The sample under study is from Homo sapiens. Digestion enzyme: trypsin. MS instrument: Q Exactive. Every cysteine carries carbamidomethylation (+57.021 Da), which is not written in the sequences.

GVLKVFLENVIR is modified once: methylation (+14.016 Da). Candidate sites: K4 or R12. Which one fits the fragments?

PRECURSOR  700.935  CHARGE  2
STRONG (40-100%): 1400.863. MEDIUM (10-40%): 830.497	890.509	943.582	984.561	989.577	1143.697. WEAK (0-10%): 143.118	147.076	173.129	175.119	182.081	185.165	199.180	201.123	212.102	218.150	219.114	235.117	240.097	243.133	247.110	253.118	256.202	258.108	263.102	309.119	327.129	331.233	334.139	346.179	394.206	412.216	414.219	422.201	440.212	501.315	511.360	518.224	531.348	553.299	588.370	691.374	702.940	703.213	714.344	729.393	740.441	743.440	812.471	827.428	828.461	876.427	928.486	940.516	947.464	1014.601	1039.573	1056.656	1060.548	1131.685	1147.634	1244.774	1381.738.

Evidence: b5 at 511.360, y7 at 890.509 and y8 at 989.577. Fits K4. Does not fit R12. Assigned site K4: GVLK[Methyl]VFLENVIR.

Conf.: highly likely
Identified fragments: y1 (175.119); y4 (501.315); b5 (511.360); y6 (743.440); y7 (890.509); y8 (989.577); b9 (1014.601); y9 (1131.685); y10 (1244.774); parent (1400.863)